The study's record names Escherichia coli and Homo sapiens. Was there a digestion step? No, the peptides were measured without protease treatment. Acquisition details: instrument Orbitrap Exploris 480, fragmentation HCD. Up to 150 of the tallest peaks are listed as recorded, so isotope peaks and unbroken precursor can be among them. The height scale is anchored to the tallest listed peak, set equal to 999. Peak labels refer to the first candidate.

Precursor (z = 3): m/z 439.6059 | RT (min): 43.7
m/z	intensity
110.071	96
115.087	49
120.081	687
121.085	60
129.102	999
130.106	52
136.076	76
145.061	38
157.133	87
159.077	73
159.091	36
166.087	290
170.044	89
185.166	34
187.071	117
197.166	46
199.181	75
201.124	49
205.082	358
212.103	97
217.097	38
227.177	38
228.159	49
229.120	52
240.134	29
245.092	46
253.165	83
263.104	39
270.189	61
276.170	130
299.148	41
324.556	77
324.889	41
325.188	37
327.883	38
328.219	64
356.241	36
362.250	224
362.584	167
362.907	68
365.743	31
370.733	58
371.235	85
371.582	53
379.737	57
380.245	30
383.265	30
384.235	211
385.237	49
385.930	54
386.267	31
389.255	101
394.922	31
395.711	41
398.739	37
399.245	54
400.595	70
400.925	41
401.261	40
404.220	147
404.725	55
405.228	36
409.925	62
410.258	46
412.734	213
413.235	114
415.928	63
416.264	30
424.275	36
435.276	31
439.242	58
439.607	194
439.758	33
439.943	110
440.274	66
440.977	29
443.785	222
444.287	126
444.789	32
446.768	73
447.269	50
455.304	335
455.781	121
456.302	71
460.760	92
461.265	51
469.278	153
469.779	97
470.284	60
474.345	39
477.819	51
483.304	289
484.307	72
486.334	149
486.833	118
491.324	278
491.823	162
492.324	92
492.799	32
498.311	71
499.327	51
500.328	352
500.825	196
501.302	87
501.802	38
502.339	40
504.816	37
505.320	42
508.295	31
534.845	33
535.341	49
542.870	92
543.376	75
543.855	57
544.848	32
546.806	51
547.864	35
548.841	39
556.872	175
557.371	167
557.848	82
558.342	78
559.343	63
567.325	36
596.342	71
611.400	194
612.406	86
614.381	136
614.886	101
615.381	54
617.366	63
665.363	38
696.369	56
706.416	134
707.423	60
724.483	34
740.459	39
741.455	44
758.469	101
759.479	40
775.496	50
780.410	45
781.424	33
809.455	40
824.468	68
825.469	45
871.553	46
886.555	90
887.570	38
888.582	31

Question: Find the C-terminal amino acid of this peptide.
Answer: Alanine, symbol A.

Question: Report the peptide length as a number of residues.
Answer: A total of 11 residues.

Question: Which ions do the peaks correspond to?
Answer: 120.08 is imm F; 121.09 is imm F isotope; 187.07 is y2-H2O; 205.08 is y2; 253.17 is b2-NH3; 270.19 is b2; 356.24 is a3; 370.73 is b6-H2O^2+; 379.74 is b6^2+; 384.24 is b3; 385.24 is b3 isotope; 389.26 is int. FKI; 435.28 is b7-NH3^2+; 439.61 is precursor^3+; 439.94 is precursor^3+ isotope; 440.27 is precursor^3+ 2nd isotope; 443.79 is b7^2+; 444.29 is b7^2+ isotope; 444.79 is b7^2+ 2nd isotope; 483.30 is b4; 484.31 is b4 isotope; 491.32 is b8-H2O^2+; 491.82 is b8-H2O^2+ isotope; 492.32 is b8-H2O^2+ 2nd isotope; 500.33 is b8^2+; 500.83 is b8^2+ isotope; 502.34 is int. FKIL; 547.86 is b9-H2O^2+; 556.87 is b9^2+; 557.37 is b9^2+ isotope; 611.40 is b5; 612.41 is b5 isotope; 614.38 is b10^2+; 614.89 is b10^2+ isotope; 706.42 is y6; 707.42 is y6 isotope; 740.46 is b6-H2O; 758.47 is b6; 759.48 is b6 isotope; 886.56 is b7

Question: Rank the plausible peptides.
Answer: IRNVKFKILDA 99%

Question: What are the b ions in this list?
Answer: b2, b3, b4, b5, b6, b7, b8, b9 and b10.

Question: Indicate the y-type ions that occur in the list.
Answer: y2 and y6.

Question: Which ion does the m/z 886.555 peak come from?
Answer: The identity of the m/z 886.555 peak is b7: the first 7 residues (IRNVKFK), charge 1+.

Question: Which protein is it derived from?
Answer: 116 kDa U5 small nuclear ribonucleoprotein component (EFTUD2, Q15029, Homo sapiens), residues 784 to 794.